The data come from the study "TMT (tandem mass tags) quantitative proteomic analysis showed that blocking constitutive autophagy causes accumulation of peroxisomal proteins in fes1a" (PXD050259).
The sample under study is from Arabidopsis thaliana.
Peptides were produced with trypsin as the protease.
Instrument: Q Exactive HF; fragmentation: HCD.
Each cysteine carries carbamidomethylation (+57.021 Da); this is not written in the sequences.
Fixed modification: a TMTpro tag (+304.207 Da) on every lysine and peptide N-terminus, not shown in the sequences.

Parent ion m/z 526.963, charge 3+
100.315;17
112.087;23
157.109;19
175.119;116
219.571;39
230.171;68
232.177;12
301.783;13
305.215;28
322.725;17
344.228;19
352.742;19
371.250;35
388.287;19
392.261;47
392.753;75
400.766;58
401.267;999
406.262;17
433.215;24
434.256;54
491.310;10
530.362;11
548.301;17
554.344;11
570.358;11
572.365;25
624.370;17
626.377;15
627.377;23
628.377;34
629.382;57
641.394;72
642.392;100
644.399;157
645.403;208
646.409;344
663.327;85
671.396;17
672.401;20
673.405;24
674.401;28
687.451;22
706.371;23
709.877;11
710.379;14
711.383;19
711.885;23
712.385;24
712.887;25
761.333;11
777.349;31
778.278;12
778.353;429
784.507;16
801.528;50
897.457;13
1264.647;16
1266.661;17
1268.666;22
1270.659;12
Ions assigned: 112.087 imm. R-NH3; 157.109 y1-H2O+; 175.119 y1+; 305.215 tag ion; 344.228 y3-NH3++; 352.742 y3++; 392.753 y4-NH3++; 401.267 y4++; 406.262 a1+; 434.256 b1+; 530.362 PK internal; 548.301 b2+; 663.327 b3+; 687.451 y3-NH3+; 761.333 b4-NH3+; 778.353 b4+; 784.507 y4-NH3+; 801.528 y4+
Sequence: ENDDPPKR (prob. 0.99)
PTMs: only the fixed ones | Chemical formula: C55[13C]14H113N15[15N]4O22 | Bonds covered: 6 of 7 | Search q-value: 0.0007